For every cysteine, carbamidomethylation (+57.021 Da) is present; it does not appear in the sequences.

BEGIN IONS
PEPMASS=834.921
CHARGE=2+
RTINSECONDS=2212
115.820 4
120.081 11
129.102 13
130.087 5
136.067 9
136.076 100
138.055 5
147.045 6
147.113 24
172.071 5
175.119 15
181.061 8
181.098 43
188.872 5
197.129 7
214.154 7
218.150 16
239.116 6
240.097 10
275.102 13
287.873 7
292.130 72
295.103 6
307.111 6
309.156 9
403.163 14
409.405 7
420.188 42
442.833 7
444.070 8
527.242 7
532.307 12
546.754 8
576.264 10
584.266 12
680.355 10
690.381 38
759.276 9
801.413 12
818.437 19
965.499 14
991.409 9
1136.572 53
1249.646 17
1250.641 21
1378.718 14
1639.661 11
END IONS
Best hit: YQQLGNFQGTSNLAK
Reliability: 0.99
Formula: C73H113N21O24
Monoisotopic mass: 1667.8267 Da
Intensity explained: 67%
Bonds covered: 9 of 14
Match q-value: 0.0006
Measured neutral mass: 1667.827 Da
Specificity: one end was not made by the enzyme
Order not fixed by the main ion series: Y1-Q2, G5-N6, G9-T10, S11-L13
Annotated peaks: 147.113 y1; 218.150 y2; 532.307 y5; 690.381 y7; 818.437 y8; 965.499 y9; 1136.572 y11; 1249.646 y12; 292.130 b2; 420.188 b3; 129.102 y1-H2O; 130.087 y1-NH3; 801.413 y8-NH3; 680.355 y13-H2O++; 275.102 b2-NH3; 403.163 b3-NH3; 172.071 int. GN; 120.081 immonium F; 136.076 immonium Y; 1250.641 y12 13C

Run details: Enzyme: trypsin. Fragment ions were generated by HCD.